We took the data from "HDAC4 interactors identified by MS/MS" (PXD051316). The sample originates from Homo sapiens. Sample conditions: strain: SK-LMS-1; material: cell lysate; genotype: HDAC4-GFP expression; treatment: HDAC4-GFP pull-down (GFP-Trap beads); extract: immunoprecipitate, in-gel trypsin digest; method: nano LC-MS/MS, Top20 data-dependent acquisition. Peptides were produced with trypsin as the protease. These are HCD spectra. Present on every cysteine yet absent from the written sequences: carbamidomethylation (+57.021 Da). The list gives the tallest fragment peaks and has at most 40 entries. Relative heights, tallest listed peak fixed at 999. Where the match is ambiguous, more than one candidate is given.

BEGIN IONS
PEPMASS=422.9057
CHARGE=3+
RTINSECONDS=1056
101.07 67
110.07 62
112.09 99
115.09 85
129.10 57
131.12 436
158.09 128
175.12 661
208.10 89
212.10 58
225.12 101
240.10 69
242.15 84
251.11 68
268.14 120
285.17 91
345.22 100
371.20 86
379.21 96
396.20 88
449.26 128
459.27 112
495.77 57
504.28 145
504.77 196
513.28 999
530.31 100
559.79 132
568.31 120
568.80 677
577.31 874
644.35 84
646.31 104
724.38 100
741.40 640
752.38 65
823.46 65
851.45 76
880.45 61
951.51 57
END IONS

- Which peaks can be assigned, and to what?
  175.12: y_1 +R
345.22: y_3 +AV
459.27: y_4 +N
530.31: y_5 +A
644.35: y_6 +N
741.40: y_7 +P
371.20: y_7^2
449.26: y_8^2 +R
513.28: y_9^2 +Q
577.31: y_10^2 +Q
242.15: b_2 +LQ
158.09: y_1-NH3
724.38: y_7-NH3
504.77: y_9-NH3^2
568.80: y_10-NH3^2
225.12: b_2-NH3
212.10: internal PN
285.17: internal QR
101.07: imm. Q
112.09: imm. R-NH3

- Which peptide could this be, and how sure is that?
  - LQQRPNANAVR 0.99

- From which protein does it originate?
  Histone deacetylase 4 (HDAC4, P56524), residues 1005 to 1015.

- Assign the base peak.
  Identity of m/z 513.28: y_9^2 - the last 9 residues (QRPNANAVR), charge 2+.